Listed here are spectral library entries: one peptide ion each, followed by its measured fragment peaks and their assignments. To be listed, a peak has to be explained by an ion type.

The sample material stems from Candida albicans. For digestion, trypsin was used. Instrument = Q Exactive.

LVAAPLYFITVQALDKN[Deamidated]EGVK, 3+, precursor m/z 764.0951
  185.165 -- 100 <a2>
  1302.677 -- 85 <y12>
  213.160 -- 65 <b2>
  284.196 -- 57 <b3>
  1415.779 -- 51 <y13>
  1936.064 -- 42 <y17>
  374.209 -- 33 <int PLY>
  675.370 -- 31 <y6>
  432.247 -- 28 <y4>
  903.487 -- 27 <y8>
  521.276 -- 26 <int PLYF>
  1201.652 -- 25 <y11>
  974.516 -- 25 <y9>
  863.459 -- 24 <y15 2+>
  547.273 -- 24 <y5>
  1102.569 -- 23 <y10>
  1562.845 -- 20 <y14>
Confidence: 99%

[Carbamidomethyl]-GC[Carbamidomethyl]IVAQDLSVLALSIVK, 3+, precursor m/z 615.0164
  743.510 -- 100 <y7>
  630.419 -- 100 <y6>
  487.237 -- 62 <b4>
  388.166 -- 59 <b3>
  929.602 -- 50 <y9>
  801.362 -- 45 <b7>
  559.384 -- 40 <y5>
  446.297 -- 38 <y4>
  275.080 -- 21 <b2>
Confidence: 85%